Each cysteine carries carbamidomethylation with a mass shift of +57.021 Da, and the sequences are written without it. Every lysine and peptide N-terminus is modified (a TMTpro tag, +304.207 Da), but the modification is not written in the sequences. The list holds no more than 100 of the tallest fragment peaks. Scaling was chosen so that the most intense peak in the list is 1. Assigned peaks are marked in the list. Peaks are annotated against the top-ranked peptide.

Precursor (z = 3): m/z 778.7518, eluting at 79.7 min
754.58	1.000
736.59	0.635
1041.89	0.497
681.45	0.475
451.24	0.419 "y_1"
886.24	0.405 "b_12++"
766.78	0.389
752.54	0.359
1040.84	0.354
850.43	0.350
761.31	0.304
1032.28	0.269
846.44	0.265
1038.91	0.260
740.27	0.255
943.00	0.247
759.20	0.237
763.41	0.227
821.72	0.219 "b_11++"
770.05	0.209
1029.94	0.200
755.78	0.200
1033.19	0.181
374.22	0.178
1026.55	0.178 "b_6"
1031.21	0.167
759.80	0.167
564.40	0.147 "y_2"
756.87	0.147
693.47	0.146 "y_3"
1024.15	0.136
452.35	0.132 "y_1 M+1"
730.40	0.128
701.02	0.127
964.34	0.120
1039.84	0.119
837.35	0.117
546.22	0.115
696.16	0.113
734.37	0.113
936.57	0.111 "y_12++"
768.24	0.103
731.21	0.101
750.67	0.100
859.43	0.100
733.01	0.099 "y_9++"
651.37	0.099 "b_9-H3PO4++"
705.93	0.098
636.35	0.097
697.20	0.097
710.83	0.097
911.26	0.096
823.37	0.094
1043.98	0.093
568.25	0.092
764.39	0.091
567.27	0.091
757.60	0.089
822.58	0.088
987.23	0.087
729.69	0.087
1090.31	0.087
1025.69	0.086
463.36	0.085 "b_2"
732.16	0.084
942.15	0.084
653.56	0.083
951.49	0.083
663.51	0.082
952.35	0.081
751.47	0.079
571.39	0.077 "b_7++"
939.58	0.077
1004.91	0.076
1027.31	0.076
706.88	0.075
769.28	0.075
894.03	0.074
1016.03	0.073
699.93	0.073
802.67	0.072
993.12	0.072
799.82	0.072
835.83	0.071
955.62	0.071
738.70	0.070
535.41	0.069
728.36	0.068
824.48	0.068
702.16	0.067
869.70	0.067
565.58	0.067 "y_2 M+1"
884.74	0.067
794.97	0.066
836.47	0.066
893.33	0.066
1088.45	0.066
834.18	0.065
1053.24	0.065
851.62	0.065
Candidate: AST(ph)LLRDEELEEIK
Assignment confidence: likely, 65%
Close rivals: AS(ph)TLLRDEELEEIK (long shot, 35%)
Positional isomers that this scan does not fully resolve.
Observed mass: 2333.234 Da

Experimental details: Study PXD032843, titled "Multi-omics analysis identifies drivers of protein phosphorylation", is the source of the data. The specimen is from Mus musculus. Sample conditions: strain: Collaborative Cross strains (mixed in multiplex); material: kidney; treatment: fasted 6 hours; extract: Fe-NTA phosphopeptide enrichment; multiplexed samples: male and female mice of 58 Collaborative Cross strains plus pooled reference. Digestion of the proteins employed trypsin. Fragment ions were generated by CID. The fragment scans are low resolution (about ±0.5 m/z).